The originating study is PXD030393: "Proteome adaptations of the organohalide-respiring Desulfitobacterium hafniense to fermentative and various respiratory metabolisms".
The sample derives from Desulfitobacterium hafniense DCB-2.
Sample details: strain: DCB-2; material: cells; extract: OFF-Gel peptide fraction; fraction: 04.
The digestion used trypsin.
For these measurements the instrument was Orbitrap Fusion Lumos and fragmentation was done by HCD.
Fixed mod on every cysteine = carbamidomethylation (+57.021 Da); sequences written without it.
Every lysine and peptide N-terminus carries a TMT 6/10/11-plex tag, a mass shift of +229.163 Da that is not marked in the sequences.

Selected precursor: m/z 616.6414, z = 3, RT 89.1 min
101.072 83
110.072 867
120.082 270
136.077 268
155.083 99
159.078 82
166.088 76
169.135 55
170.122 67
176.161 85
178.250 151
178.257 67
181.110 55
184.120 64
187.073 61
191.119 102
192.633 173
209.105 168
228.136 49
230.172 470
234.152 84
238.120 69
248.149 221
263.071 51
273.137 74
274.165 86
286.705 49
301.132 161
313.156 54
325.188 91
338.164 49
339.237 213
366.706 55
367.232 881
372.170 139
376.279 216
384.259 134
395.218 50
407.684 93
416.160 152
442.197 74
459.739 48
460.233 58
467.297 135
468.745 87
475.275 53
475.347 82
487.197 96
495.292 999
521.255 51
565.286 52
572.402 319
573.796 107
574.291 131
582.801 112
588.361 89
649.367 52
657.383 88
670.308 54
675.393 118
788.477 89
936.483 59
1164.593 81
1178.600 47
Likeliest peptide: HQPGTGEIDYHAFF, probability 0.99
PTMs: only the fixed ones
Theoretical neutral mass: 1846.8841 Da
Precursor error: +9.9 ppm
Bond coverage: 8 of 13
Protein's organism: Desulfitobacterium hafniense
Observed mass: 1846.902 Da
Cleavage: one end was not made by the enzyme
Marked peaks:
101.072 83 imm Q
110.072 867 imm H
120.082 270 imm F
136.077 268 imm Y
155.083 99 internal-PG
159.078 82 internal-GT
166.088 76 y1
169.135 55 ?
170.122 67 ?
176.161 85 ?
178.250 151 ?
178.257 67 ?
181.110 55 internal-HA-CO
184.120 64 b1^2
187.073 61 internal-GE
191.119 102 ?
192.633 173 ?
209.105 168 internal-HA
228.136 49 ?
230.172 470 whole tag
234.152 84 ?
238.120 69 ?
248.149 221 b2^2
263.071 51 ?
273.137 74 internal-YH-CO
274.165 86 ?
286.705 49 ?
301.132 161 internal-YH
313.156 54 y2
325.188 91 b4^2
338.164 49 ?
339.237 213 a1
366.706 55 b5-H2O^2
367.232 881 b1
372.170 139 internal-YHA
376.279 216 ?
384.259 134 ?
395.218 50 b6-H2O^2
407.684 93 ?
416.160 152 internal-DYH
442.197 74 internal-PGTGE
459.739 48 b7-H2O^2
460.233 58 b7-NH3^2
467.297 135 a2
468.745 87 b7^2
475.275 53 ?
475.347 82 ?
487.197 96 internal-DYHA
495.292 999 b2
521.255 51 y4
565.286 52 ?
572.402 319 ?
573.796 107 b9-H2O^2
574.291 131 b9-NH3^2
582.801 112 b9^2
588.361 89 ?
649.367 52 b4
657.383 88 ?
670.308 54 ?
675.393 118 ?
788.477 89 ?
936.483 59 b7
1164.593 81 b9
1178.600 47 ?